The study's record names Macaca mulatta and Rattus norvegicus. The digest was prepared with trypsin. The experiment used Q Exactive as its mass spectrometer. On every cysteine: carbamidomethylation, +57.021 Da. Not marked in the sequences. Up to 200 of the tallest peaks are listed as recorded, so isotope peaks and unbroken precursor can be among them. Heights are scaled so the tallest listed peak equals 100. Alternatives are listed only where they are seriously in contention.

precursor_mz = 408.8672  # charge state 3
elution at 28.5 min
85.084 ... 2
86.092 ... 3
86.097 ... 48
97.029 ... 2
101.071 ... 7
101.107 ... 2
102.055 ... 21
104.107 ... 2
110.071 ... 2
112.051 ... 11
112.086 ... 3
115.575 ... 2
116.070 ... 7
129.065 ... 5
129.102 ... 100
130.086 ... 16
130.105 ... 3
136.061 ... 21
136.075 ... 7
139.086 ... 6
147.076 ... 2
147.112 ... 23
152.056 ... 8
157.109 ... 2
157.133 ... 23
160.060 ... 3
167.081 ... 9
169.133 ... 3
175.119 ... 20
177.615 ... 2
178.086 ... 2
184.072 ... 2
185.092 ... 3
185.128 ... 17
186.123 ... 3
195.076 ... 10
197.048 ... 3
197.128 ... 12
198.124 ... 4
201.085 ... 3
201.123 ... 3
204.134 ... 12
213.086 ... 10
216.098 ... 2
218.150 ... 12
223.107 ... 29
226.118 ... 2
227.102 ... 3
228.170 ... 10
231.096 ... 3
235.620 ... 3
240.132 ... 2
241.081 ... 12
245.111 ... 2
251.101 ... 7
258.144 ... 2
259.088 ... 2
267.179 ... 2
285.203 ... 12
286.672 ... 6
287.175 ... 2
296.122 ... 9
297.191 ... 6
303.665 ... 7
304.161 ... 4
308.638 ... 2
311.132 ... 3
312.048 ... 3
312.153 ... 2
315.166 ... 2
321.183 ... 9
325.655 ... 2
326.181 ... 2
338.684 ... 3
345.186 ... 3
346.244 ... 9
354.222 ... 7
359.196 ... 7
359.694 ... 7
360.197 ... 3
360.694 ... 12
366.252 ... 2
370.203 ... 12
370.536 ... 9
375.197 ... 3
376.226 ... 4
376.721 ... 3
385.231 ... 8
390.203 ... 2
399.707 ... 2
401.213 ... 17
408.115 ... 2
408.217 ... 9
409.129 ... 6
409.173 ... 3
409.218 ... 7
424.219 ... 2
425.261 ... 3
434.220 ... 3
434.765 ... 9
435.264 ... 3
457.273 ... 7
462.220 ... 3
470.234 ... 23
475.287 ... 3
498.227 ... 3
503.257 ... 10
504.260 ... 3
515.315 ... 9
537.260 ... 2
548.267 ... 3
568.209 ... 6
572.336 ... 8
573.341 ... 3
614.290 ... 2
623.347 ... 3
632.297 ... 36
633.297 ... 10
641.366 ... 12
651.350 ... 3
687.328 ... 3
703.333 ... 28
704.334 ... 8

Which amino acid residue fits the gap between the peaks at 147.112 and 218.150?
Gap 71.038: alanine (A), residue mass 71.037.

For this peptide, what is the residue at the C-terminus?
That is lysine (K).

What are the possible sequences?
EEVKS(ph)PEKAK
Estimated confidence: secure, 99%

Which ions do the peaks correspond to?
101.107: Imm-K
102.055: a1
129.102: y1-H2O
130.086: y1-NH3
130.105: y1-H2O iso1
147.112: y1
201.123: y2-NH3
218.150: y2
231.096: a2
241.081: b2-H2O
259.088: b2
286.672: y5 2+
287.175: y5 2+ iso1
321.183: y6-H3PO4 2+
346.244: y3
385.231: y7-H3PO4 2+
434.220: y7 2+
434.765: y8-H3PO4 2+
435.264: y8-H3PO4 2+ iso1
457.273: y4-H2O
475.287: y4
548.267: y9 2+
572.336: y5
573.341: y5 iso1
641.366: y6-H3PO4

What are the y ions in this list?
y1, y2, y3, y4, y5, y7 and y9.